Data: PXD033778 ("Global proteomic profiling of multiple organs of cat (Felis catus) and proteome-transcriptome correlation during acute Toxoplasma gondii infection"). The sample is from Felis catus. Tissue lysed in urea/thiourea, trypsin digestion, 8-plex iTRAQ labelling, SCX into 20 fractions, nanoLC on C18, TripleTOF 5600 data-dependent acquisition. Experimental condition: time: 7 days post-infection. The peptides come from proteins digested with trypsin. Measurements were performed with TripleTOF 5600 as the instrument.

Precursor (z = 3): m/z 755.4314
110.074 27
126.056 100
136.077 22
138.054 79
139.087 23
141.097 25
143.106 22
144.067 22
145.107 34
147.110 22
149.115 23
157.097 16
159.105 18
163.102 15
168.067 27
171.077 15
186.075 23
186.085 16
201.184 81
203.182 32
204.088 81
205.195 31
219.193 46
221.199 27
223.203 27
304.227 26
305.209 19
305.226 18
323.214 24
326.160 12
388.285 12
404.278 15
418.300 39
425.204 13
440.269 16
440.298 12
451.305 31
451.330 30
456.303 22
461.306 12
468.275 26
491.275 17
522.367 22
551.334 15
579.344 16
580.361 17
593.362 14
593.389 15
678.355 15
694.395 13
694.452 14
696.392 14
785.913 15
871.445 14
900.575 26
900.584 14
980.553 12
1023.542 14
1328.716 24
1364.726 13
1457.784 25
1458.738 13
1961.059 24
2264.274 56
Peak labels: {"136.077": "immonium Y", "468.275": "b1", "593.389": "y3", "694.452": "y4", "900.575": "b2", "1328.716": "b6", "1364.726": "y10", "1457.784": "b7", "2264.274": "prec"}
Candidate: (itraq8)-YK(itraq8)PESDELTAAK(itraq8)
Posterior probability: 0.90
Close rivals: none
Matched intensity: 14%
Bonds covered: 6 of 11
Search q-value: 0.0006
From protein: Protein disulfide-isomerase (P4HB, A0ABI7YP54)
Species: Felis catus
Order not fixed by the main ion series: P3-D6, A10-K12